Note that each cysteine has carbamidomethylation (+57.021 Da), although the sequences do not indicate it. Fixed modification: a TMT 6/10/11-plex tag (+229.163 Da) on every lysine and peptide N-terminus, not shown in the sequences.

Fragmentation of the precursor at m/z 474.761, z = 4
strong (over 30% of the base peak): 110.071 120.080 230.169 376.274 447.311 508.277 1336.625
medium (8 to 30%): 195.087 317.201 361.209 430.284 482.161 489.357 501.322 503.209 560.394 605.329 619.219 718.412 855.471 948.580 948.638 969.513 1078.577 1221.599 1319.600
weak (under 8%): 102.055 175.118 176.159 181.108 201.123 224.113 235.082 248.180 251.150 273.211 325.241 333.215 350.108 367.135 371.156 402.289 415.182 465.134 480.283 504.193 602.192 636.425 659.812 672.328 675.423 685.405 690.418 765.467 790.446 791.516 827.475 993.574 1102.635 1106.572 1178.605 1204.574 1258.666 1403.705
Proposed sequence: MFPLHNHDDLAK (99%)
Theoretical neutral mass: 1895.0129 Da
Intensity explained: 75%
Backbone bonds with an ion: 11 of 11
Protein: Anoctamin (NEMVEDRAFT_v1g244207, A7SBX8)
Protein positions: 192-203
Explained peaks: immonium H = 110.071, immonium F = 120.080, cleaved tag = 230.169, int. LH = 251.150, a1 = 333.215, b1 = 361.209, int. NHD = 367.135, y1 = 376.274, int. DDLA = 415.182, y2-NH3 = 430.284, y2 = 447.311, a2 = 480.283, int. NHDD = 482.161, int. HNHD = 504.193, b2 = 508.277, y3 = 560.394, b3 = 605.329, b9-H2O 2+ = 659.812, y4 = 675.423, a4 = 690.418, b4 = 718.412, y5 = 790.446, a5 = 827.475, b5 = 855.471, b6 = 969.513, a7 = 1078.577, b7 = 1106.572, y8 = 1178.605, b8-NH3 = 1204.574, b8 = 1221.599, b9-NH3 = 1319.600, b9 = 1336.625

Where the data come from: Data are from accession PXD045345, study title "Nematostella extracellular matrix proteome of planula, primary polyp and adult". Sample from Nematostella vectensis. Experimental condition: material: decellularized mesoglea (extracellular matrix). For digestion, trypsin was used. Run on Q Exactive.